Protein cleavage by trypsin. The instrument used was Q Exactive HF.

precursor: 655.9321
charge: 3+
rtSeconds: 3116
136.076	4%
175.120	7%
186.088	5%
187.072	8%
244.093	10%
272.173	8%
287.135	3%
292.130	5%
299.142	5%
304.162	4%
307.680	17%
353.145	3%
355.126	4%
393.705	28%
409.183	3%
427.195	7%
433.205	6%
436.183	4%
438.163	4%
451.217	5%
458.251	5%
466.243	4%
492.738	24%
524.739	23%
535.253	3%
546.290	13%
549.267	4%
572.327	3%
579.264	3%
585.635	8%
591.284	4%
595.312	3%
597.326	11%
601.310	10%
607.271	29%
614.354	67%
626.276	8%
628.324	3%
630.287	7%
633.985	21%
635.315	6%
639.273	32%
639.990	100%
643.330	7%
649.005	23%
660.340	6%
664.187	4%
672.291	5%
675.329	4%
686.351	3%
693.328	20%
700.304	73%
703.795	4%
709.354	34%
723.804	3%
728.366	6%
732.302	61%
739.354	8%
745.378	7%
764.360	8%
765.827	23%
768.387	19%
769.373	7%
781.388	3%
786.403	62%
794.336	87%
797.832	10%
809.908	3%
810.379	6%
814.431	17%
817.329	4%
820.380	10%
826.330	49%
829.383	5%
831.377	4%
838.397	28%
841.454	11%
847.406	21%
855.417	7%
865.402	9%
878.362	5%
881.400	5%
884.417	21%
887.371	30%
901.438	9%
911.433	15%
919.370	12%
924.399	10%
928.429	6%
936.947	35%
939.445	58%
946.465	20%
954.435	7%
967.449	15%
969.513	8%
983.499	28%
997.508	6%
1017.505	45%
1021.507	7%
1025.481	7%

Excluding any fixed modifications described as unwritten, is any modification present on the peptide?
Yes, report oxidation on M12 and deamidation on N13.

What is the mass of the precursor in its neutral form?
With 1.00728 as the proton mass, (m/z − 1.00728) × 3 = 1964.774 Da.

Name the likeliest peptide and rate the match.
GAGEGMGEGGDM(ox)N(deam)GDWRPR [99%]

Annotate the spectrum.
y1 = 175.120, b3 = 186.088, GEG internal = 244.093, y2 = 272.173, y4 2+ = 307.680, y6 2+ = 393.705, y7 2+ = 451.217, y8-CH4SO 2+ = 492.738, y8 2+ = 524.739, y4-NH3 = 597.326, y11-CH4SO 2+ = 607.271, y4 = 614.354, y11 2+ = 639.273, y13-CH4SO 2+ = 700.304, y12 2+ = 703.795, y13 2+ = 732.302, y14-CH4SO 2+ = 765.827, y6-H2O = 768.387, y6-NH3 = 769.373, y6 = 786.403, y15-CH4SO 2+ = 794.336, y14 2+ = 797.832, y15-H2O 2+ = 817.329, y15 2+ = 826.330, y17-CH4SO 2+ = 887.371, y7 = 901.438, y17 2+ = 919.370

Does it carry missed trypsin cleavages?
None.

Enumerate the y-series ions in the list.
y1, y2, y4, y6, y7, y8, y11, y12, y13, y14, y15 and y17.